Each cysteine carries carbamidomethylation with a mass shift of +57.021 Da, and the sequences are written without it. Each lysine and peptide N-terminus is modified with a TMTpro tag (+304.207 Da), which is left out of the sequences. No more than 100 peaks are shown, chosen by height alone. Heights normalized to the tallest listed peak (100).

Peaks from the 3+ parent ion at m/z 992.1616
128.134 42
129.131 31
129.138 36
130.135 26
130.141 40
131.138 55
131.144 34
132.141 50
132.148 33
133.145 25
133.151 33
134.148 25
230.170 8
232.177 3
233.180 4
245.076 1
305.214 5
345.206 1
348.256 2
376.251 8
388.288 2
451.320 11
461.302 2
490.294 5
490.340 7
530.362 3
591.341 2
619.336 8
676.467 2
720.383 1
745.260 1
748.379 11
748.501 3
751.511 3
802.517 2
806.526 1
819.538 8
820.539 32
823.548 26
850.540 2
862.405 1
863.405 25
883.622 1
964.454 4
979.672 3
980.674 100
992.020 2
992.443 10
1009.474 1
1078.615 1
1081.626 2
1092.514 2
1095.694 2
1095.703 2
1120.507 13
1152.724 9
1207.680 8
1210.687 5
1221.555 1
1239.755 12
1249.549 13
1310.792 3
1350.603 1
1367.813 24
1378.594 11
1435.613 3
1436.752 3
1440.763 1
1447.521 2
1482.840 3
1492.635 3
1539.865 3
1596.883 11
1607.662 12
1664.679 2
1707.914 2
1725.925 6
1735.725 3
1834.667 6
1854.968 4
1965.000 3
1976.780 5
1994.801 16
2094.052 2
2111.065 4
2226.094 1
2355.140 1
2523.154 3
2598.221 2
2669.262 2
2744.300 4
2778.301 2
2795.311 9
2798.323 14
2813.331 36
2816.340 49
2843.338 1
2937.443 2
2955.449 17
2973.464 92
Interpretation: ANEEDEQEEGGDGASGDPKK (almost certain)
Modifications: only the fixed ones | Mass error: +0.3 ppm | Bond coverage: 18 of 19 | Protein match: 28 kDa heat- and acid-stable phosphoprotein (Pdap1, Q62785) | Location: 34-53 | Species: Rattus norvegicus | Observed mass: 2973.463 Da | Order taken from the database: E6-Q7
Matched peaks: 451.32 = y1; 883.62 = y2; 980.67 = y3; 1095.70 = y4; 1152.72 = y5; 1239.76 = y6; 1310.79 = y7; 1367.81 = y8; 1482.84 = y9; 1539.87 = y10; 1596.88 = y11; 1725.93 = y12; 1854.97 = y13; 376.25 = b1; 490.29 = b2; 619.34 = b3; 748.38 = b4; 863.41 = b5; 1120.51 = b7; 1249.55 = b8; 1378.59 = b9; 1435.61 = b10; 1492.64 = b11; 1607.66 = b12; 1664.68 = b13; 1735.73 = b14; 1994.80 = b17; 1707.91 = y12-H2O; 1965.00 = y14-H2O; 2094.05 = y15-H2O; 1976.78 = b17-H2O; 348.26 = a1; 591.34 = a3; 720.38 = a4; 1092.51 = a7; 1221.56 = a8; 1350.60 = a9; 245.08 = int(ED); 530.36 = int(PK); 305.21 = whole tag; 128.13 = reporter ion; 129.13 = reporter ion; 129.14 = reporter ion; 130.14 = reporter ion; 130.14 = reporter ion; 131.14 = reporter ion; 131.14 = reporter ion; 132.14 = reporter ion; 132.15 = reporter ion; 133.15 = reporter ion; 133.15 = reporter ion; 134.15 = reporter ion

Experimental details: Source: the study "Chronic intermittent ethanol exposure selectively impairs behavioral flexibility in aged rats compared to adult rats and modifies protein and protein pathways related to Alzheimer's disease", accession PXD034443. Organism: Rattus norvegicus. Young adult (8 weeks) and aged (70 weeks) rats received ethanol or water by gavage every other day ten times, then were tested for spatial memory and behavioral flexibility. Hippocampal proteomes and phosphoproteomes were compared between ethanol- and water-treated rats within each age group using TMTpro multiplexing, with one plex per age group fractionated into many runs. The sample: material: hippocampus; time: aged (70 weeks old at start); tmt mix: ethanol gavage and water gavage rats; fraction: 11. Proteins were proteolysed with trypsin. Recorded on Q Exactive HF.